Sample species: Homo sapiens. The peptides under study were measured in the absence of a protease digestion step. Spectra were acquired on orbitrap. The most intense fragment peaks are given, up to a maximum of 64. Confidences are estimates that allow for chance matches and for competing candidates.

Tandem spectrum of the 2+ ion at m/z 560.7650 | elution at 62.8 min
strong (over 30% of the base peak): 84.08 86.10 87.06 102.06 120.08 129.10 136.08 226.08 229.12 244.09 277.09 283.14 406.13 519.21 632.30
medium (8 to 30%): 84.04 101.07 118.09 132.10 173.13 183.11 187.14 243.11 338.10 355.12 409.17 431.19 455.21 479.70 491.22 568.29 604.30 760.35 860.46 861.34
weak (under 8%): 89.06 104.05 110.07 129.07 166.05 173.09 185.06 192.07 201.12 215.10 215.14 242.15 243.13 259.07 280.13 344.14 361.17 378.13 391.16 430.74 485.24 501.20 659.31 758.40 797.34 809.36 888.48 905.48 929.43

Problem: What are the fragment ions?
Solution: 86.10 is imm(L/I), 519.21 is b4, 406.13 is b3, 102.06 is imm(E), 277.09 is b2, 632.30 is b5, 87.06 is imm(N), 229.12 is y2-H2O, 118.09 is y1, 84.04 is imm(E-H2O), 101.07 is imm(Q), 491.22 is a4, 760.35 is b6, 455.21 is b4-CH4SO, 259.07 is b2-H2O, 104.05 is imm(M), 361.17 is y3, 378.13 is a3, 501.20 is b4-H2O, 344.14 is y3-NH3

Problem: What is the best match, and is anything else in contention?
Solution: M[Oxidation]EELLQNEV
How sure: firm

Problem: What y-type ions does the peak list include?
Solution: y1 and y3.

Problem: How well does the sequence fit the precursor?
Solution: The m/z calculates to 560.7632, so the error is +3.3 ppm.

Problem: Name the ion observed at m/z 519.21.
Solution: At m/z 519.21 the ion is b4, which denotes the first 4 residues (MEEL), charge 1+.